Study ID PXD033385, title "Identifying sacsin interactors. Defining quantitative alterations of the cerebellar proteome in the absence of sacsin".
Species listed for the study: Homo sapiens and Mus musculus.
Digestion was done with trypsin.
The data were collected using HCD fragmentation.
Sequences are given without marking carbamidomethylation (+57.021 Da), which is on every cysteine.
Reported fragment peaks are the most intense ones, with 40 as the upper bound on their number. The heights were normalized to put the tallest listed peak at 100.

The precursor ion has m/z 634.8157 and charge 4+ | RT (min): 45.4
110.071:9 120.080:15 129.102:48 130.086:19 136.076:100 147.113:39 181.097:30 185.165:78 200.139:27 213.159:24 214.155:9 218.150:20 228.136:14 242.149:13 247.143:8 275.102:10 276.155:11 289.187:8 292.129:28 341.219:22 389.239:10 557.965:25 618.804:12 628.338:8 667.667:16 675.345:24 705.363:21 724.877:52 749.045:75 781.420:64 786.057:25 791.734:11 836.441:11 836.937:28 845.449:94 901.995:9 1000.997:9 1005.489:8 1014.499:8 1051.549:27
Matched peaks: 147.113 y1, 218.150 y2, 1000.997 y17++, 667.667 y17+++, 705.363 y18+++, 749.045 y19+++, 791.734 y20+++, 292.129 b2, 836.937 b13++, 129.102 y1-H2O, 130.086 y1-NH3, 200.139 y2-H2O, 275.102 b2-NH3, 110.071 imm H, 120.080 imm F, 136.076 imm Y
Candidates, best first:
#1 YQMLAFVHRLPCREDDSVTAK (prob. 90%)
Modified residues: only the fixed ones | Precursor mass error: -1.0 ppm | Cleavages seen: 7 of 20 | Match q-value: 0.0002 | Taxon: Mus musculus